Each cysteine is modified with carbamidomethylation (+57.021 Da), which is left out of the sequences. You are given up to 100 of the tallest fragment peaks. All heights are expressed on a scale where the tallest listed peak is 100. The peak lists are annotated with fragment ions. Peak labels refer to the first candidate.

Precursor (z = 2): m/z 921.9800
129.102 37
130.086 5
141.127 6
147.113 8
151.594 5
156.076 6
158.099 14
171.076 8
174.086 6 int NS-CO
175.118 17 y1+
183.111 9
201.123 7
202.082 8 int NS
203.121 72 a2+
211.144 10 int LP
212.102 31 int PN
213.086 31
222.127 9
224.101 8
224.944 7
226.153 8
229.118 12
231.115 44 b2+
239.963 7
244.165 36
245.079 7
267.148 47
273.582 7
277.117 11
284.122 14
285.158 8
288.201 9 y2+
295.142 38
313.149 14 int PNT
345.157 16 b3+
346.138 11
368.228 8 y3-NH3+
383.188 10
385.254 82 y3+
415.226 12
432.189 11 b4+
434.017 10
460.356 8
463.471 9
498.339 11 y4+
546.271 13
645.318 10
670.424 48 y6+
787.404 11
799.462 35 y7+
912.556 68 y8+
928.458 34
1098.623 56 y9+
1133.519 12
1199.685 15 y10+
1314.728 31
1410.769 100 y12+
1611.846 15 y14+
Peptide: MVNSPNTWIEATLPLR isolated at M+1
Match probability: 90%
Molecular formula: C82H132N22O24S; Explained intensity: 56%; Bond coverage: 12 of 15; From protein: Synaptotagmin-like protein 2 (SYTL2, Q9HCH5); Position in protein: 910-925; Neutral mass: 1841.945 Da (M+1 peak); Stretches of unproven order: M1-V2, P5-N6, A11-T12

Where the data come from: Organism: Homo sapiens. Sample conditions: material: colon mucosa biopsy (sigmoid); clinical group: ulcerative colitis (non-inflamed tissue); method: nanoLC C18, Q Exactive Plus, positive DDA, label-free. Proteins were proteolysed with trypsin. Fragmentation method: HCD.